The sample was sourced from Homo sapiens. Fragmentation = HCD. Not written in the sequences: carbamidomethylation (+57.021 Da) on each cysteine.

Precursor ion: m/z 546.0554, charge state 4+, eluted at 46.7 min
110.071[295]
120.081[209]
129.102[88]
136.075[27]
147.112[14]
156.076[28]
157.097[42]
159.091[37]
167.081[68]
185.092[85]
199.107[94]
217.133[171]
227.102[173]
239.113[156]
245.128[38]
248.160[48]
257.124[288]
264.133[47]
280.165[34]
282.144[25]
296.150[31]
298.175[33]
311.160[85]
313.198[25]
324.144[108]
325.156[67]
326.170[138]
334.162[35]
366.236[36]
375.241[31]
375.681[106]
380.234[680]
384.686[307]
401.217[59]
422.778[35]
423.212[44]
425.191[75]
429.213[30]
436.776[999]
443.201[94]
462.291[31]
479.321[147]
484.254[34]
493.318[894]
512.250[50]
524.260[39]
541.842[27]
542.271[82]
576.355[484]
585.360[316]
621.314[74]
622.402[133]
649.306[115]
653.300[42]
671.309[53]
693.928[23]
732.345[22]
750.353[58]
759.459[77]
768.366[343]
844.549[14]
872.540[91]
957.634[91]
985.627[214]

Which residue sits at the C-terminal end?
Threonine (T).

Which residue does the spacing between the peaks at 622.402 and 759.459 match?
Delta = 137.057; match: histidine (H) (residue mass 137.059).

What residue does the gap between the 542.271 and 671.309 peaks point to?
For a gap of 129.038, the match is glutamate (E), with residue mass 129.043.

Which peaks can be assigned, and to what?
110.071 → H immonium
120.081 → F immonium
129.102 → internal GV-CO
157.097 → internal GV
159.091 → W immonium
167.081 → internal PS-H2O
185.092 → internal PS
199.107 → internal PE-CO
217.133 → internal PF-CO
227.102 → internal PE
239.113 → y2-H2O
245.128 → internal PF
257.124 → y2
264.133 → internal PSP-H2O
280.165 → internal IPS-H2O
282.144 → internal PSP
296.150 → internal WH-CO
298.175 → internal IPS
313.198 → b3
324.144 → internal WH
326.170 → internal PEV
375.681 → y6-H2O²⁺
380.234 → b7²⁺
384.686 → y6²⁺
423.212 → internal VWH
425.191 → y3-H2O
429.213 → internal PSPF
436.776 → b8²⁺
443.201 → y3
493.318 → b9²⁺
512.250 → internal PEVW
524.260 → y4-H2O
541.842 → b10²⁺
542.271 → y4
576.355 → b11-H2O²⁺
585.360 → b11²⁺
622.402 → b6
649.306 → internal PEVWH
653.300 → y5-H2O
671.309 → y5
750.353 → y6-H2O
759.459 → b7
768.366 → y6
844.549 → a8
872.540 → b8
957.634 → a9
985.627 → b9

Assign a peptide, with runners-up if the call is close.
RGVPVLHLIPSPFPEVWHT [0.99]